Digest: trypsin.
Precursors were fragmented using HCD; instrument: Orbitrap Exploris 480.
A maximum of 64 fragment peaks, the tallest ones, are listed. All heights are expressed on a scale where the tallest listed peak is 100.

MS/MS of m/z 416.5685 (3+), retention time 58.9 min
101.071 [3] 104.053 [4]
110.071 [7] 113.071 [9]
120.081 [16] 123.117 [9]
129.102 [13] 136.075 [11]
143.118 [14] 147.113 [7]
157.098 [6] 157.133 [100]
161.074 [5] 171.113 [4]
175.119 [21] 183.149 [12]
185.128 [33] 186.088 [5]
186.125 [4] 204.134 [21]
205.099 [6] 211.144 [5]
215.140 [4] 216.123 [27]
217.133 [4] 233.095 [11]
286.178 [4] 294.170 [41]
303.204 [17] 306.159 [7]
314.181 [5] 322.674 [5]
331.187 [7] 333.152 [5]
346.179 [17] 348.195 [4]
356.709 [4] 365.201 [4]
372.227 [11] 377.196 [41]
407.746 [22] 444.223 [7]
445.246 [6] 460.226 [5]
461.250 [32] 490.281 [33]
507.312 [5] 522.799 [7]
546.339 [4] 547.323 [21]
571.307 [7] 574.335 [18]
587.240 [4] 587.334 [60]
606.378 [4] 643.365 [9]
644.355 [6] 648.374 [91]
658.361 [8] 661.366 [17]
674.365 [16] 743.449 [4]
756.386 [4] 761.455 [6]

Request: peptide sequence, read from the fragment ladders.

The precursor's neutral mass is 1246.684 Da, given m/z 416.5685 and charge 3+.

y ions: C-terminus first, starting mass water plus a proton (19.018):
y1 175.119: +156.101 = R
y2 306.159: +131.040 = M
y3 377.196: +71.037 = A
y4 490.281: +113.085 = L/I
y5 587.334: +97.053 = P
y6 674.365: +87.031 = S
Gap between the last y ion and the whole peptide (MH+): 573.33 = a gap of unknown composition

b series, N-terminal end first, starting from the mass of a proton (1.007):
b2 186.125: +185.118 = possibly G + K
b3 314.181: +128.056 = Q
b4 461.250: +147.069 = F
b5 574.335: +113.085 = L/I
b6 661.366: +87.031 = S

These singly charged ions give only part of the sequence: {185.118}QFLSPLAMR. Leu and Ile weigh the same, so both are written L.

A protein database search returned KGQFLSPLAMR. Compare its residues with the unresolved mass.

185.118: KG, 185.116 by calculation
Total: 1246.686 Da calculated, 1246.684 Da from the precursor.

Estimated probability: 0.99
Fragment matches:
101.071,imm. Q
104.053,imm. M
120.081,imm. F
175.119,y1
186.125,b2
294.170,y5²⁺
306.159,y2
314.181,b3
322.674,b6-NH3²⁺
331.187,b6²⁺
377.196,y3
444.223,b4-NH3
445.246,internal FLSP
461.250,b4
490.281,y4
546.339,a5
574.335,b5
587.334,y5
661.366,b6
674.365,y6